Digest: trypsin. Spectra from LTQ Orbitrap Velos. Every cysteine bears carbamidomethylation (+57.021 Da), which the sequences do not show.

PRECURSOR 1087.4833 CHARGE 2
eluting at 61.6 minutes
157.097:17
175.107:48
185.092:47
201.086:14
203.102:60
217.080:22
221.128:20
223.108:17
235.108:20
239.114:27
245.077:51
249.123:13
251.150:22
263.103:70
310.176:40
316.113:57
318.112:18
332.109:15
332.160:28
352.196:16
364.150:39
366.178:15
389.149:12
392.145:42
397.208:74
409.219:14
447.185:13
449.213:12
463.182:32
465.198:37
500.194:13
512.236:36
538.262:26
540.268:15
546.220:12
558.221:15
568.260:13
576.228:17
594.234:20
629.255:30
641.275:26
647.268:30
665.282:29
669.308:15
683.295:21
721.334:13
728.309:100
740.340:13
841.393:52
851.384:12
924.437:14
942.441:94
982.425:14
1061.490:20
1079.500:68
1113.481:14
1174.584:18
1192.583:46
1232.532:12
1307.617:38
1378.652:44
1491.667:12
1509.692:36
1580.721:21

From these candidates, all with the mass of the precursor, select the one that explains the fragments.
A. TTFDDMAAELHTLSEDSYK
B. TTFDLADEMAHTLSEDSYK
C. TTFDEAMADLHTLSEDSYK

C (TTFDEAMADLHTLSEDSYK).

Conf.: very high
Marked peaks: a2 at 175.107 | b2-H2O at 185.092 | internal EA at 201.086 | b2 at 203.102 | internal SE at 217.080 | internal TF-CO at 221.128 | internal FD-CO at 235.108 | internal HT at 239.114 | internal DE at 245.077 | internal TF at 249.123 | internal LH at 251.150 | internal FD at 263.103 | y2 at 310.176 | internal DEA at 316.113 | internal MAD at 318.112 | internal SED at 332.109 | b3-H2O at 332.160 | internal LHT at 352.196 | internal TFD at 364.150 | internal DLH at 366.178 | internal AMAD at 389.149 | internal FDE at 392.145 | y3 at 397.208 | b4-H2O at 447.185 | internal FDEA at 463.182 | b4 at 465.198 | y4 at 512.236 | b5-H2O at 576.228 | b5 at 594.234 | y5 at 641.275 | b6-H2O at 647.268 | b6 at 665.282 | y6 at 728.309 | y7 at 841.393 | y8-H2O at 924.437 | y8 at 942.441 | y9-H2O at 1061.490 | y9 at 1079.500 | y10-H2O at 1174.584 | y10 at 1192.583 | b11 at 1232.532 | y11 at 1307.617 | y12 at 1378.652 | y13-H2O at 1491.667 | y13 at 1509.692 | y14 at 1580.721